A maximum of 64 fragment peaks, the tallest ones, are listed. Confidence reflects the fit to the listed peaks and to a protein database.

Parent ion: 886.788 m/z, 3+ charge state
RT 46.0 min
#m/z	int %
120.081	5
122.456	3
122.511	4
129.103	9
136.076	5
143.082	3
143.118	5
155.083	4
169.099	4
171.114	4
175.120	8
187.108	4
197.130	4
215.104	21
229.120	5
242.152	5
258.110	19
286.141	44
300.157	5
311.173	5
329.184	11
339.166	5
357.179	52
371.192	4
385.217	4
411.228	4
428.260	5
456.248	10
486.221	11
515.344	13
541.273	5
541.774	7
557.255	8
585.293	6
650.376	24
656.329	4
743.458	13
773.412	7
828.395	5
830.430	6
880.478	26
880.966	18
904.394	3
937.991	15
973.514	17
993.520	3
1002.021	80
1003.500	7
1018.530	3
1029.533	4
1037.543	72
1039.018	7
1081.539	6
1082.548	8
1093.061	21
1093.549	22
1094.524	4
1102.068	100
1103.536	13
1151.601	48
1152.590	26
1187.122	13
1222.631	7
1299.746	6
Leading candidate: VDAAVEAGADTIMDLSIAGDLDAIRR, 0.99
Mods: none | Molecular formula: C111H188N32O41S | Intensity explained: 78% | Backbone bonds with an ion: 14 of 25 | From protein: Phosphomethylpyrimidine synthase (thiC, Q72C73) | Protein's organism: Nitratidesulfovibrio vulgaris | Neutral mass: 2657.342 Da | Residues the ladder does not order: V1-D2, T11-I12, M13-D14, L15-D20, L21-D22, A23-R25
Matched peaks: 1102.068 [y21++] | 1002.021 [y19++] | 1037.543 [y20++] | 357.179 [b4] | 1151.601 [y22++] | 286.141 [b3] | 880.478 [y16++] | 650.376 [y12++] | 1093.549 [y21-NH3++] | 215.104 [b2] | 1093.061 [y21-H2O++] | 258.110 [internal-DAA] | 973.514 [y18++] | 937.991 [y17++] | 515.344 [y4] | 743.458 [y6] | 1187.122 [y23++] | 329.184 [a4] | 456.248 [b5] | 175.120 [y1] | 1222.631 [y24++] | 773.412 [y14++] | 1299.746 [y12] | 585.293 [b6] | 339.166 [b4-H2O] | 229.120 [internal-VE] | 143.118 [internal-AV-CO] | 242.152 [internal-AAV] | 300.157 [internal-AVE] | 371.192 [internal-AAVE] | 171.114 [internal-AV] | 187.108 [a2] | 656.329 [b7] | 143.082 [internal-AA]

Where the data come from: The study covers Nitratidesulfovibrio vulgaris str. Hildenborough and Methanococcus maripaludis S2. Recorded for this sample: material: whole cells; medium: CCMA medium, anaerobic, 37 °C; time: stationary phase. The peptides come from proteins digested with trypsin. Run on Orbitrap Exploris 480, fragmented with HCD.